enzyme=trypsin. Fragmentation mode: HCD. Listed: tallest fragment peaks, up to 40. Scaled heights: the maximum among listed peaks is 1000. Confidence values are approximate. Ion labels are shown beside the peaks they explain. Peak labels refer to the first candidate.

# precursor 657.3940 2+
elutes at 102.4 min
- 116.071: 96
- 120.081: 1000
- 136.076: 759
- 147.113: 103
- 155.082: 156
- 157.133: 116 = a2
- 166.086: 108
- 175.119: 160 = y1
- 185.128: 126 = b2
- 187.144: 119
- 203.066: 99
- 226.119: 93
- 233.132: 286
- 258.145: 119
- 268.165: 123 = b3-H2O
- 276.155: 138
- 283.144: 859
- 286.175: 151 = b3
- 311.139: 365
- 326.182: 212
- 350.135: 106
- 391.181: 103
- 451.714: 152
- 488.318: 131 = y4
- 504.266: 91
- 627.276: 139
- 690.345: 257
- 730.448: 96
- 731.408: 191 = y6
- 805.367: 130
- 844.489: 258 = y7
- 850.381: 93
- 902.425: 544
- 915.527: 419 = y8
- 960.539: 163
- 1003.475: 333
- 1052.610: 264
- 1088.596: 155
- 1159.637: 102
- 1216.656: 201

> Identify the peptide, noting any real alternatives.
{"ALTIAIQDSLIR": "99%"}

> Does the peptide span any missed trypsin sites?
Missed cleavages: none.

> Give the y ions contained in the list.
y1, y4, y6, y7 and y8.

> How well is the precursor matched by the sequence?
Referenced to the computed m/z of 657.3930, the error is +1.5 ppm.

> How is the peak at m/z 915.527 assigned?
It is y8 at m/z 915.527: the last 8 residues (AIQDSLIR), charge 1+.